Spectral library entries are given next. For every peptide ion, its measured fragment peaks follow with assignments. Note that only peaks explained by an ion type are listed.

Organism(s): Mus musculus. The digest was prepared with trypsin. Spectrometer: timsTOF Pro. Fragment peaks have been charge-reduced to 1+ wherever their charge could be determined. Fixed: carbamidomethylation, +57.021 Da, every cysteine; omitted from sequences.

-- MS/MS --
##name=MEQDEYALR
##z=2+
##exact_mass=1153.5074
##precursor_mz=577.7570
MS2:
233.097 -> 4 "a2" / 261.089 -> 3 "b2" / 288.200 -> 4 "y2" / 359.237 -> 14 "y3" / 502.177 -> 2 "int(EQDE)" / 504.173 -> 8 "b4" / 522.299 -> 26 "y4" / 633.335 -> 6 "y5-18"
651.344 -> 43 "y5" / 766.370 -> 80 "y6" / 876.415 -> 16 "y7-18" / 877.404 -> 37 "y7-17" / 894.429 -> 100 "y7" / 1005.453 -> 17 "y8-18" / 1023.475 -> 42 "y8" / 1154.503 -> 58 "p"
Match confidence: firm

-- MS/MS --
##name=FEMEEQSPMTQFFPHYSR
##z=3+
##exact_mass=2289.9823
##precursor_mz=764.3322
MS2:
277.116 -> 13 "b2" / 408.158 -> 12 "b3" / 537.204 -> 15 "b4" / 659.326 -> 100 "y5" / 666.236 -> 19 "b5" / 672.300 -> 14 "y16^3" / 794.301 -> 16 "b6" / 806.394 -> 21 "y6"
813.370 -> 19 "y13^2" / 953.452 -> 15 "y7" / 1007.943 -> 35 "y16^2" / 1182.567 -> 25 "y9" / 1410.665 -> 92 "y11" / 1497.696 -> 73 "y12" / 1608.745 -> 26 "y13-17" / 1736.787 -> 12 "y14-18"
1754.795 -> 57 "y14" / 1865.834 -> 11 "y15-18" / 1883.833 -> 88 "y15"
Match confidence: firm

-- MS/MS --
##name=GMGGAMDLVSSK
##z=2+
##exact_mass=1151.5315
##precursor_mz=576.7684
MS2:
318.108 -> 2 "int(AMD)" / 321.173 -> 13 "y3" / 360.155 -> 2 "int(MDL)" / 420.242 -> 10 "y4" / 459.222 -> 2 "int(MDLV)" / 533.325 -> 13 "y5" / 648.352 -> 29 "y6" / 715.286 -> 3 "b8-18"
761.380 -> 3 "y7-18" / 779.393 -> 38 "y7" / 850.430 -> 20 "y8" / 907.451 -> 22 "y9" / 946.463 -> 4 "y10-18" / 964.473 -> 100 "y10" / 1095.511 -> 2 "y11"
Match confidence: firm